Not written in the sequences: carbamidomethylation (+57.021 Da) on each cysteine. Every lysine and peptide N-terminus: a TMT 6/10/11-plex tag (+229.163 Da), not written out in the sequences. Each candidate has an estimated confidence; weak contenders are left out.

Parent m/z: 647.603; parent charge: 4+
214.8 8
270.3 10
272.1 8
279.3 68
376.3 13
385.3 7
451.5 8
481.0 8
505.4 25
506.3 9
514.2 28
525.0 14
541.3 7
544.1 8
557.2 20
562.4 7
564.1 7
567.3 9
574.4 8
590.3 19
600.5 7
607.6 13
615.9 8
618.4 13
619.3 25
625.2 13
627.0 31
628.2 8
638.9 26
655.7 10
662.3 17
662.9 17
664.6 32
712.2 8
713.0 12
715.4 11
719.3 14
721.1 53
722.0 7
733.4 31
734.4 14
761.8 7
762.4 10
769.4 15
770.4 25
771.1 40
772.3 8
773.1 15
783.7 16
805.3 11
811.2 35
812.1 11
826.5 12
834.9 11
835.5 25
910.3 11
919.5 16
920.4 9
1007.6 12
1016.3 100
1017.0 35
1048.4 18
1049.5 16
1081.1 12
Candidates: {"SLSESWEVINSKPDERPR": "99%"}
Formula: C107[13C]8H185N29[15N]2O36
Calculated monoisotopic mass: 2586.3808 Da
Backbone bonds with an ion: 9 of 17
Species: Homo sapiens
Measured neutral mass: 2586.383 Da
Residues the ladder does not order: S1-S5, N10-K12, P13-D14, P17-R18
Interpreted peaks: 214.8 (y3^2), 272.1 (y2), 279.3 (y4^2), 385.3 (y6^2), 514.2 (y11^3), 557.2 (y4), 618.4 (a4), 619.3 (y13^3), 664.6 (y9^2), 715.4 (b5-H2O), 721.1 (y10^2), 733.4 (b5), 734.4 (b5+i), 769.4 (y6), 770.4 (y11^2), 834.9 (y12^2), 910.3 (b12^2), 919.5 (b6), 920.4 (b6+i), 1016.3 (b14^2), 1048.4 (b7)

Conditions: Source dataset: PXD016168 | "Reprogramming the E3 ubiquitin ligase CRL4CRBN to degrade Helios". Sample: Homo sapiens. Conditions of this sample: run type: fraction series; strain: Jurkat; material: cells; health: T-cell acute lymphoblastic leukemia cell line; time: 4 hours; tmt channels: vehicle (DMSO) x3, ALV1 1 µM, ALV2 1 µM; fraction: 1. For digestion, trypsin was used. Instrument: Orbitrap Fusion Lumos, CID. Fragment m/z values are accurate only to about 0.5.